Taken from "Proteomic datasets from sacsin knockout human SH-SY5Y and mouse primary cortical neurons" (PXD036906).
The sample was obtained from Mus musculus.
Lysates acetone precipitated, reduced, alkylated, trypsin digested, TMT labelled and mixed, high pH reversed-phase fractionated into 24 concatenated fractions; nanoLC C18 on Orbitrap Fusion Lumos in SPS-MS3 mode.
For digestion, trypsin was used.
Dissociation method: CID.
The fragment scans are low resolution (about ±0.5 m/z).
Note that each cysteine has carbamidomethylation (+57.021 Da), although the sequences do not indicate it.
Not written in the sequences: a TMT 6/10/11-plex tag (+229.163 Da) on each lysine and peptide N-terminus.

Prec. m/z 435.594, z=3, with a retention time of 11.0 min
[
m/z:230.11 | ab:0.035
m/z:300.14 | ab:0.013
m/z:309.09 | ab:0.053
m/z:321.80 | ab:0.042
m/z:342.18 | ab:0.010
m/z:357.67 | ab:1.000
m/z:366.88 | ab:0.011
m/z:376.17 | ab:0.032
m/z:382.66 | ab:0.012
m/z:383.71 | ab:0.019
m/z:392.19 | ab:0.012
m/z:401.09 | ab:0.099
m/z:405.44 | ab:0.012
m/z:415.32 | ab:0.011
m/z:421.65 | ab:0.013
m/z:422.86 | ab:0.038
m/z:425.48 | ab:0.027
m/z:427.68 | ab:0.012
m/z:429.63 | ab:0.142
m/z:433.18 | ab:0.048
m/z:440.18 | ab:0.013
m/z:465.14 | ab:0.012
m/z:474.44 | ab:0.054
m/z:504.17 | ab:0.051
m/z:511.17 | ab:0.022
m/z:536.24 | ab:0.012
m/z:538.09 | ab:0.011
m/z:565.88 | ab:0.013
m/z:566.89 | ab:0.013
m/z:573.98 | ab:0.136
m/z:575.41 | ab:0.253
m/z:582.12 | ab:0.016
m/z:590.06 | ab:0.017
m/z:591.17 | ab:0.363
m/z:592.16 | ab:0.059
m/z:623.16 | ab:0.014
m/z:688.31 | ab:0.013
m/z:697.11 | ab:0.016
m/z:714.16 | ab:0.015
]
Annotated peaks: 357.67 -> b5++ | 376.17 -> y1+ | 401.09 -> b6++ | 429.63 -> precursor-H2O+++ | 433.18 -> y2+ | 504.17 -> y3+ | 511.17 -> b3-NH3+ | 591.17 -> y4+ | 592.16 -> y4+ M+1
Proposed peptide: RAAADSAGK
Est. probability: 99%
PTMs: only the fixed ones; Elemental formula: C49[13C]8H99N15[15N]2O17; Calculated monoisotopic mass: 1303.7614 Da; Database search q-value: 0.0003; From protein: Ankyrin-2 (Ank2, Q8C8R3); Organism: Mus musculus